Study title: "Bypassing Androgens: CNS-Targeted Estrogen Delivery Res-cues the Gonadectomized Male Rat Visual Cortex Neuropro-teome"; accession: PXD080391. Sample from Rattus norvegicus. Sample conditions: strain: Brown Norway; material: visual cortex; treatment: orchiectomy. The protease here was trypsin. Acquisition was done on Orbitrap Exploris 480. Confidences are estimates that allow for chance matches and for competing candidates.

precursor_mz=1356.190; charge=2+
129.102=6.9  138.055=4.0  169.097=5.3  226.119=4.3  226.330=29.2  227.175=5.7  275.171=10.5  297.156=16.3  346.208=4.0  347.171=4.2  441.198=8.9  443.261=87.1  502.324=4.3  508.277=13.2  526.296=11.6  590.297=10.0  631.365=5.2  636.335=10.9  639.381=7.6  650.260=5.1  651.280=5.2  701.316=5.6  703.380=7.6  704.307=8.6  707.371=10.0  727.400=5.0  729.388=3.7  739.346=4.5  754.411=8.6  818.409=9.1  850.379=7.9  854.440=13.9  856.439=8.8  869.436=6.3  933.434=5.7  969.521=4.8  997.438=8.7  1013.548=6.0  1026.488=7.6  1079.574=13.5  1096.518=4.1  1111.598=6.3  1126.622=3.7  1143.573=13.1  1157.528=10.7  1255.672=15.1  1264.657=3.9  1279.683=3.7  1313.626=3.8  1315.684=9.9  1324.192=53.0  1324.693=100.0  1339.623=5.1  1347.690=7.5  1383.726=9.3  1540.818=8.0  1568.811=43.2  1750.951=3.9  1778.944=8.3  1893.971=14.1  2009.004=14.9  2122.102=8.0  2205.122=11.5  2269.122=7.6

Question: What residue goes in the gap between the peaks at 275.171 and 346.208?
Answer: The difference is 71.037, which corresponds to alanine (A), residue mass 71.037.

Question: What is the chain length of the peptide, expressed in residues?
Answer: Length: 23 residues.

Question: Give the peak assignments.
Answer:
y2+: 275.171
y3+: 346.208
y4+: 443.261
y5+: 590.297
y6+: 703.380
y7+: 818.409
y8+: 933.434
y10+: 1143.573
b2+: 227.175
b6+: 729.388
b8+: 1013.548
b9+: 1126.622
b10+: 1255.672
b11+: 1383.726
b13+: 1568.811
b15+: 1778.944
b16+: 1893.971
b17+: 2009.004
b18+: 2122.102
b19+: 2269.122
y1-H2O+: 129.102
y5-CH4SO+: 526.296
y6-CH4SO+: 639.381
y7-CH4SO+: 754.411
y8-CH4SO+: 869.436
y10-CH4SO+: 1079.574
y12-CH4SO+: 1264.657
b19-CH4SO+: 2205.122
a13+: 1540.818
a15+: 1750.951
parent-CH4SO++: 1324.192
int. PAQ: 297.156
int. PIDD: 441.198
int. PIDDLM[Oxidation]: 701.316
parent-CH4SO++ M+1: 1324.693

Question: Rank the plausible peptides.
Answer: LLIEMEQRLEQGQPIDDLM[Oxidation]PAQK, 0.99

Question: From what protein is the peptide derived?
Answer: Creatine kinase B-type (Ckb, P07335), residues 359 to 381.